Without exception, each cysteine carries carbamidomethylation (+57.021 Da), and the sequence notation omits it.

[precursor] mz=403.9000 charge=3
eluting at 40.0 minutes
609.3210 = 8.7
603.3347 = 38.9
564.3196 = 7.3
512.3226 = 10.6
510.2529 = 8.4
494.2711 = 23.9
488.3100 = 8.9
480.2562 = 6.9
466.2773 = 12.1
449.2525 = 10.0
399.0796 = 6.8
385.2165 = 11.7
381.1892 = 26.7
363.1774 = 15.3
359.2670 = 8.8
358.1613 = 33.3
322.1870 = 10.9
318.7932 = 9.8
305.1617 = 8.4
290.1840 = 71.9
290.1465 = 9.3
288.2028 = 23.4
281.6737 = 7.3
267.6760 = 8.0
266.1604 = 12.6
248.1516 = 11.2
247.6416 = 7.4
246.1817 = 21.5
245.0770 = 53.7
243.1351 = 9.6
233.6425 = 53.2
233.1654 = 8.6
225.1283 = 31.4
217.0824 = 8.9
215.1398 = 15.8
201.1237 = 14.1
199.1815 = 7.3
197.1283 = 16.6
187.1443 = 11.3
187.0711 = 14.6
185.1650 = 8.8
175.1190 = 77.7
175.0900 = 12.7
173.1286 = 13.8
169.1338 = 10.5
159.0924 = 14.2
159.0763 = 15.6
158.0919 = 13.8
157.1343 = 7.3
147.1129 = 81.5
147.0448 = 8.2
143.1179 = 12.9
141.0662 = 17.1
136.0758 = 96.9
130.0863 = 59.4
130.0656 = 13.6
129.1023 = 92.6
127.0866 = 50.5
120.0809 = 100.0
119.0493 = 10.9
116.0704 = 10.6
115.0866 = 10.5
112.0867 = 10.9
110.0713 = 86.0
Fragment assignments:
147.1129: y1 +K
246.1817: y2 +V
359.2670: y3 +L
488.3100: y4 +E
603.3347: y5 +D
266.1604: b2 +HK
381.1892: b3 +D
494.2711: b4 +I
247.6416: b4++
129.1023: y1-H2O
130.0863: y1-NH3
248.1516: b2-H2O
363.1774: b3-H2O
466.2773: a4
358.1613: internal IDE
110.0713: H immonium
Shortlist: {"HKDIIDELVK": "almost certain, 99%"}
PTMs: none
Error: +1.4 ppm
Explained intensity: 36%
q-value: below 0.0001
Source protein: Dystonin (DST, G1T6S4)
Location: 3840-3849
Organism: Oryctolagus cuniculus
Stretches of unproven order: H1-K2

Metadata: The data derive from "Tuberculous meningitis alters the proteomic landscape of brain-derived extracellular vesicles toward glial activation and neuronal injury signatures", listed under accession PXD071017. The biological material was derived from Oryctolagus cuniculus. Brain tissue EVs isolated by differential centrifugation and size exclusion chromatography; SDS solubilization, trypsin/LysC digestion, C18 desalting; nanoLC-MS/MS on Orbitrap Exploris 240, 110 min gradient, label-free. The sample: material: brain-derived extracellular vesicles. The enzyme used for digestion was trypsin. Instrument | Orbitrap Exploris 240.